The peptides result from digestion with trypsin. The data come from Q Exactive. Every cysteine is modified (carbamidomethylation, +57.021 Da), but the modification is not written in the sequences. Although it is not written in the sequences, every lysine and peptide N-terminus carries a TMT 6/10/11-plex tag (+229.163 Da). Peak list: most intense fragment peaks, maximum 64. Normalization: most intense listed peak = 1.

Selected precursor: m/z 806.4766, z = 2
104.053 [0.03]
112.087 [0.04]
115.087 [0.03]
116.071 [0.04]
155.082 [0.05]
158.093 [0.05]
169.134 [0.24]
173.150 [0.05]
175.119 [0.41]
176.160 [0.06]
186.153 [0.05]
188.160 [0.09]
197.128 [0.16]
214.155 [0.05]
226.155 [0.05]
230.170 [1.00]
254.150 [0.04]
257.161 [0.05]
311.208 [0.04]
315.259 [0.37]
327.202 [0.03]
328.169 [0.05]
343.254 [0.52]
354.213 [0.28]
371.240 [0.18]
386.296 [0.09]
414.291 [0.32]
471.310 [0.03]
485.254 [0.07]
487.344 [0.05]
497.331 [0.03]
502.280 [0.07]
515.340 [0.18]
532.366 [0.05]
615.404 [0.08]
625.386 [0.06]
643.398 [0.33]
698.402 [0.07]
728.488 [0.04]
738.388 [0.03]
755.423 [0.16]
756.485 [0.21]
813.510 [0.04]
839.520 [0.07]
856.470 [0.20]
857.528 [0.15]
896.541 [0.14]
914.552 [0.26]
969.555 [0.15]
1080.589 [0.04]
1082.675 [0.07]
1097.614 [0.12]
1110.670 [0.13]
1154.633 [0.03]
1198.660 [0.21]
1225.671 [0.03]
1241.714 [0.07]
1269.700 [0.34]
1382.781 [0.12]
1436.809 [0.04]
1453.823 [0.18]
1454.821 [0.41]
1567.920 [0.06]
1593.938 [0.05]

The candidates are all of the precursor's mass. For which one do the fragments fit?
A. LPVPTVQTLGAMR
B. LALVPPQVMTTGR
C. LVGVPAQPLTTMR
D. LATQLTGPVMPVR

Chosen: D (LATQLTGPVMPVR).

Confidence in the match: very strong
Fragment assignments: 230.170 (whole tag) | 343.254 (b1) | 175.119 (y1) | 315.259 (a1) | 1269.700 (y12) | 643.398 (b4) | 414.291 (b2) | 354.213 (y3-NH3) | 914.552 (b7) | 169.134 (PV-CO internal) | 1198.660 (y11) | 756.485 (b5) | 856.470 (y8) | 371.240 (y3) | 515.340 (b3) | 197.128 (PV internal) | 755.423 (y7) | 857.528 (b6) | 969.555 (y9) | 896.541 (b7-H2O) | 1110.670 (b9) | 1097.614 (y10) | 386.296 (a2) | 615.404 (a4) | 485.254 (y4-NH3) | 698.402 (y6) | 1082.675 (a9) | 502.280 (y4) | 1241.714 (b10) | 839.520 (b6-H2O) | 625.386 (b4-H2O) | 155.082 (GP internal) | 257.161 (y2-NH3) | 487.344 (a3) | 158.093 (y1-NH3) | 328.169 (PVM internal) | 254.150 (GPV internal) | 728.488 (a5) | 1080.589 (y10-NH3) | 112.087 (Imm-R-NH3) | 497.331 (b3-H2O) | 104.053 (Imm-M)